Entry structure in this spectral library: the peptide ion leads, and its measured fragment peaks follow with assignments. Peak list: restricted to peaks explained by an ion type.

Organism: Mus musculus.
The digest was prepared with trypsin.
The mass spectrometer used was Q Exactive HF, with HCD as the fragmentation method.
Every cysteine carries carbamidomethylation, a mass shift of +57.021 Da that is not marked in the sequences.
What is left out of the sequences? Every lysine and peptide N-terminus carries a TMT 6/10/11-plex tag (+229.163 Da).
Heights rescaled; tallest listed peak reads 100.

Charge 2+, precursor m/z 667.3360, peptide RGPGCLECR
133.043;21 <imm(C(cam))>
158.092;22 <y1-17>
175.119;54 <y1>
230.170;37 <tag ion>
299.187;5 <b4(2+)>
315.112;9 <int. PGC>
318.123;26 <y2-17>
335.149;100 <y2>
372.133;5 <int. GPGC>
379.202;11 <b5(2+)>
386.271;23 <b1>
426.266;11 <b2-17>
500.266;11 <b7(2+)>
577.276;6 <y4>
580.341;13 <b4-17>
658.824;52 <precursor-17(2+)>
740.371;30 <b5-17>
794.328;5 <y6>
853.456;14 <b6-17>
891.381;14 <y7>
931.376;10 <y8-17>
948.402;42 <y8>
971.530;27 <a7>
982.498;16 <b7-17>
999.525;15 <b7>
Confidence in the match: 99%

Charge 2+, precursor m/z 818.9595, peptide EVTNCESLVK
230.170;100 <tag ion>
331.218;9 <a1>
359.213;34 <b1>
376.275;37 <y1>
430.285;8 <a2>
458.281;10 <b2>
475.344;10 <y2>
559.329;3 <b3>
588.429;3 <y3>
673.372;5 <b4>
675.459;5 <y4>
804.503;3 <y5>
833.401;4 <b5>
962.445;5 <b6>
1049.474;10 <b7>
Confidence in the match: 90%